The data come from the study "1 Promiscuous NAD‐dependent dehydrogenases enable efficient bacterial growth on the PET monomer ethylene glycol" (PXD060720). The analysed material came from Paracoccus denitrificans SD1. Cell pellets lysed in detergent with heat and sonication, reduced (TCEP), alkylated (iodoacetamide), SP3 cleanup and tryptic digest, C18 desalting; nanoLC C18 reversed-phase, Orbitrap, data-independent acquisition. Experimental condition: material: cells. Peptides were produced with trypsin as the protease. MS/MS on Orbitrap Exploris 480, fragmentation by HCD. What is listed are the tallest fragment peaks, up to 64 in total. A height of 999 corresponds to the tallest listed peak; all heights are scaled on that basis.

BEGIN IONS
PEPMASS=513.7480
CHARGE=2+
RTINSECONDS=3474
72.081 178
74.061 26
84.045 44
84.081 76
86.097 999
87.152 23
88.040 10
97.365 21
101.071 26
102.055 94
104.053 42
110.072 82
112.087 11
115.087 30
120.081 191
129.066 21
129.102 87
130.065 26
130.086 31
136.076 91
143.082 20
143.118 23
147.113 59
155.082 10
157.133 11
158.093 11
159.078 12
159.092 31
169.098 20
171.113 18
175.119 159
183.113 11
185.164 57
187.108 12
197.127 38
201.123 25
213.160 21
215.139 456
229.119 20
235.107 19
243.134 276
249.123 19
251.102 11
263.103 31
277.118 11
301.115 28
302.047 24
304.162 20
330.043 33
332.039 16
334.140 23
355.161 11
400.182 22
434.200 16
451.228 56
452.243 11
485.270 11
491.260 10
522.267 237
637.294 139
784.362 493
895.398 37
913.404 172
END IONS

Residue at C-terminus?
Arginine, R.

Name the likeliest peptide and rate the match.
LEFDAFER
Probability correct: 99%

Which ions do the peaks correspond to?
Imm-E-H2O = 84.045, Imm-L/I = 86.097, Imm-D = 88.040, Imm-E = 102.055, Imm-R-NH3 = 112.087, Imm-F = 120.081, y1-NH3 = 158.093, y1 = 175.119, a2 = 215.139, int(FD-CO) = 235.107, b2 = 243.134, int(EF-CO) = 249.123, int(FD) = 263.103, int(EF) = 277.118, y2 = 304.162, int(FDA) = 334.140, y3-NH3 = 434.200, y3 = 451.228, y4 = 522.267, y5 = 637.294, y6 = 784.362, y7-H2O = 895.398, y7 = 913.404

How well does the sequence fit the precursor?
That is an error of -0.4 ppm, since the calculated m/z is 513.7482.